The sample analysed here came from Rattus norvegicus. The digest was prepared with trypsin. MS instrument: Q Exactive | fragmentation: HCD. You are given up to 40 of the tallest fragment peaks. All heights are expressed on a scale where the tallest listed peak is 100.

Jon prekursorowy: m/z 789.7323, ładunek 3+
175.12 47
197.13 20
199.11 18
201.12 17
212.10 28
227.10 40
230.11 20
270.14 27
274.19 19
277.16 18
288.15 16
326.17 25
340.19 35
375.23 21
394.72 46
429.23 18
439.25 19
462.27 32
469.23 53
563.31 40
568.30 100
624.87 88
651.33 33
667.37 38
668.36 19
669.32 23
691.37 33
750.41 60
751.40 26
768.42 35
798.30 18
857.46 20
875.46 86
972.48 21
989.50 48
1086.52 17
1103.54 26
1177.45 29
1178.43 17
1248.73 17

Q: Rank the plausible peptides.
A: VPEIEVTVEGPNNNSPQTSTVR
Probability correct: 0.99

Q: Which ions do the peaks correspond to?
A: y1 at 175.12, b2 at 197.13, int. PE-28 at 199.11, int. VT at 201.12, int. PN at 212.10, int. PE at 227.10, int. QT at 230.11, int. STV-18 at 270.14, y2 at 274.19, int. STV at 288.15, b3 at 326.17, int. PEI at 340.19, y3 at 375.23, y7(2+) at 394.72, y8-18(2+) at 429.23, b4 at 439.25, y4 at 462.27, int. PEIE at 469.23, y5 at 563.31, b5 at 568.30, b6 at 667.37, y6 at 691.37, b7-18 at 750.41, b7 at 768.42, y8 at 875.46, y9-17 at 972.48, y9 at 989.50, y10-17 at 1086.52, y10 at 1103.54

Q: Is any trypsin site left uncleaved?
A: No missed sites.

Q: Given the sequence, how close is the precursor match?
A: m/z calculated: 789.7311. Resulting error: +1.6 ppm.

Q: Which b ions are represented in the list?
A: b2, b3, b4, b5, b6 and b7.